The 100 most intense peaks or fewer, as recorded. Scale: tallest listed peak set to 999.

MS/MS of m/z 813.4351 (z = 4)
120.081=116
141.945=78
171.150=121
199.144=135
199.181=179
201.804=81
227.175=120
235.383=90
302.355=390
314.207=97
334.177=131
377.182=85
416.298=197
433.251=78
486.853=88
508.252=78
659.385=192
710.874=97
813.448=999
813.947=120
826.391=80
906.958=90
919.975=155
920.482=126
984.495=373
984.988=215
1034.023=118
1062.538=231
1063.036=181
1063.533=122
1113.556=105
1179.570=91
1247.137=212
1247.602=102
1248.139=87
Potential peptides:
- LLSFVVVGGGPTGVEFAAELRDYVDQDLRK - 0.90
Modified residues: none | Chemical formula: C147H232N38O45 | Monoisotopic mass: 3249.7034 Da | Measured neutral mass: 3249.711 Da | Stretches of unproven order: F4-T12, F16-E19, L20-D25, Q26-D27, L28-K30
Fragment assignments: 416.298 is y3; 659.385 is y5; 710.874 is y11 2+; 919.975 is y15 2+; 984.495 is y16 2+; 1034.023 is y17 2+; 1062.538 is y18 2+; 227.175 is b2; 314.207 is b3; 199.181 is a2; 171.150 is int(VV-CO); 199.144 is int(VV); 334.177 is int(SFV); 120.081 is immonium F; 920.482 is y15 2+ 13C; 1063.036 is y18 2+ 13C; 1063.533 is y18 2+ 13C2

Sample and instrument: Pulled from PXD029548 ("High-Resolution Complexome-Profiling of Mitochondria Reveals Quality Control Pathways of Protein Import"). The biological material was derived from Saccharomyces cerevisiae. Complexome profiling of yeast mitochondria: digitonin-solubilised mitochondrial protein assemblies were separated by blue native gel electrophoresis, the gel lane was cryo-sliced into 0.3 mm slices and each slice was analysed by quantitative LC-MS to build abundance-mass profiles for the mitochondrial proteome. The profiles were used to find assemblies and quality-control factors at the protein import gate. Experimental condition: material: isolated mitochondria; extract: digitonin-solubilised protein complexes, blue native gel slice; fraction: gel slice 113. Peptides were produced with trypsin as the protease. The instrument in this experiment was Orbitrap Exploris 480.